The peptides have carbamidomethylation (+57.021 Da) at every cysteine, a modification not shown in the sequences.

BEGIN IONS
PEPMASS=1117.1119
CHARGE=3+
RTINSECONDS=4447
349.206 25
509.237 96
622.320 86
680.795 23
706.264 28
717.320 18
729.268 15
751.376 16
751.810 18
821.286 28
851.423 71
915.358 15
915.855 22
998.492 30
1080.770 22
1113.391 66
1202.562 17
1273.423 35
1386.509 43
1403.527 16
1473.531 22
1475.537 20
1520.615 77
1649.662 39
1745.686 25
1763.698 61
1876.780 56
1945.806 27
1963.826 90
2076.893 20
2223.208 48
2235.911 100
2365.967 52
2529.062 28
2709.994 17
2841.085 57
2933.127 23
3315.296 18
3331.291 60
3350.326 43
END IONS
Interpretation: GSLCQCDYECLSLNECCSDFTQLCTTK (almost certain)
Modified residues: only the fixed ones; Molecular formula: C133H209N37O52S6; Calculated monoisotopic mass: 3348.3172 Da; Precursor mass error: -1.0 ppm; Explained intensity: 69%; Cleavages seen: 16 of 26; Neutral mass: 3348.314 Da
Annotated peaks: 349.206 y3, 509.237 y4, 622.320 y5, 680.795 y11++, 706.264 b6, 751.810 y12-H2O++, 821.286 b7, 851.423 y7, 998.492 y8, 1113.391 b9, 1273.423 b10, 1386.509 b11, 1473.531 b12, 1520.615 y12, 1649.662 y13, 1745.686 y14-H2O, 1763.698 y14, 1876.780 y15, 1945.806 y16-H2O, 1963.826 y16, 2076.893 y17, 2365.967 y19, 2709.994 b22-H2O, 2841.085 b23

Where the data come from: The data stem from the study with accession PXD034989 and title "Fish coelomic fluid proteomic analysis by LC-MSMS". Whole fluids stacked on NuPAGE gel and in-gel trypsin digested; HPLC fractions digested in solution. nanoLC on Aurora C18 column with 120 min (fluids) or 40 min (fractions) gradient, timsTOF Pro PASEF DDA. The protease used was trypsin. Acquisition was done on timsTOF Pro.